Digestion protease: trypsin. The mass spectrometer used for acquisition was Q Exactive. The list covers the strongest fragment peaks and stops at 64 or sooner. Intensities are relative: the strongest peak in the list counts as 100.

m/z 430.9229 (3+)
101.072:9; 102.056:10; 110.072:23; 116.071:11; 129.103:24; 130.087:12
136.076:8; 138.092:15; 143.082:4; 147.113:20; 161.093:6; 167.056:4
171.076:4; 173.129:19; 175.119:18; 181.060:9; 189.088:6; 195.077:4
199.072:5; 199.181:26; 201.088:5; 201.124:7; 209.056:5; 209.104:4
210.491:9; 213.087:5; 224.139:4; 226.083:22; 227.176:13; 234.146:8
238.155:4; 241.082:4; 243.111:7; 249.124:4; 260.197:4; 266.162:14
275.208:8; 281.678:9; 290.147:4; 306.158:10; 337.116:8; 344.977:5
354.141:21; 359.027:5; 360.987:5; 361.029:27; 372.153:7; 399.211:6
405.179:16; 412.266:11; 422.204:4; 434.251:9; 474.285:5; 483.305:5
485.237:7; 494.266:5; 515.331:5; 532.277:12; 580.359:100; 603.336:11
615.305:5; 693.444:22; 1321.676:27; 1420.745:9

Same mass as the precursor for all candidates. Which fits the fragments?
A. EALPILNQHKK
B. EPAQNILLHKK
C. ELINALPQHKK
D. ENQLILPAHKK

D, ENQLILPAHKK.

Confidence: 0.99
Peak labels: y1 = 147.113, y2 = 275.208, y3 = 412.266, y4 = 483.305, y5 = 580.359, y6 = 693.444, b3 = 372.153, b4 = 485.237, y1-H2O = 129.103, y1-NH3 = 130.087, b2-H2O = 226.083, b3-H2O = 354.141, a1 = 102.056, PAH internal = 306.158, PAHK internal = 434.251, immonium Q = 101.072, immonium H = 110.072